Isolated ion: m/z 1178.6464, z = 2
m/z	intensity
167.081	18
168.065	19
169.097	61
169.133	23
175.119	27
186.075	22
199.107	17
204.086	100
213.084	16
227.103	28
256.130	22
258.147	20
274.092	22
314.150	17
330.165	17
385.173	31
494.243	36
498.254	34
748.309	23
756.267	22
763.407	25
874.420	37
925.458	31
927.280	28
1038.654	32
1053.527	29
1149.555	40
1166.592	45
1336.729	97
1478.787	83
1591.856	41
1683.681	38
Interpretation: APVPASELLAAGILSSSQFEQLK
Confidence: highly likely, 90%
Modifications: none
Monoisotopic mass: 2355.2686 Da
Precursor error: +4.1 ppm
Matched intensity: 42%
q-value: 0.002
Neutral mass: 2355.278 Da
Residues whose order the peaks leave open: A1-P2, V3-L8, G12-I13, S15-K23
Annotated peaks:
- 1053.527: y9
- 1166.592: y10
- 1336.729: y12
- 1478.787: y14
- 1591.856: y15
- 169.097: b2
- 256.130: internal PAS
- 330.165: internal SEL
- 385.173: internal PASE
- 498.254: internal PASEL

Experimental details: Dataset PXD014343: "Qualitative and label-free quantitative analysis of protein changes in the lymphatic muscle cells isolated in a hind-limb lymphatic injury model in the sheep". Organism of origin: Ovis aries. The sample: material: primary lymphatic muscle cells (cultured); medium: DMEM high glucose with 10% fetal bovine serum; pooling: cells pooled from three sheep by leg of origin. Digestion protease: trypsin. MS used: Q Exactive.